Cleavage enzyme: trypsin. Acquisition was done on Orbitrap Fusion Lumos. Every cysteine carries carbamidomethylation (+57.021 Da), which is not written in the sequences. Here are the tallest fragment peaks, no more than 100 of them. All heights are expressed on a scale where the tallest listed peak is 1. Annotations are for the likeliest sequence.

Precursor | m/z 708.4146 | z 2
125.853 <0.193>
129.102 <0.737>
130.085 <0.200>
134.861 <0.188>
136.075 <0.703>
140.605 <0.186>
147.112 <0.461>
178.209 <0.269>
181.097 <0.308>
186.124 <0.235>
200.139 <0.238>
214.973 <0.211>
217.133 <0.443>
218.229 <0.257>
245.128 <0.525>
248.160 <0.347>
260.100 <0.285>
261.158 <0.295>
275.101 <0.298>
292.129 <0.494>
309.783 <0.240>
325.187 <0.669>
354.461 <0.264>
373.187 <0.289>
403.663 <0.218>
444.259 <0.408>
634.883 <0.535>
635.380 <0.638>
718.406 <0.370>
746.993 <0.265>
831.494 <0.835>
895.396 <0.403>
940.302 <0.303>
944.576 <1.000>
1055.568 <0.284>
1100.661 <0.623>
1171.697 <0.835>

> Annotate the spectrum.
147.112 [y1 +K], 248.160 [y2 +T], 718.406 [y6], 831.494 [y7 +L], 944.576 [y8 +I], 1100.661 [y10 +GV], 1171.697 [y11 +A], 634.883 [y12^2 +P], 245.128 [b2 +FP], 373.187 [b4 +AG], 129.102 [y1-18], 130.085 [y1-17], 217.133 [a2], 325.187 [int PAGV], 635.380 [y12^2 13C]

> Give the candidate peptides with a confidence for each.
#1 FPAGVILNKDLTK, probability 99%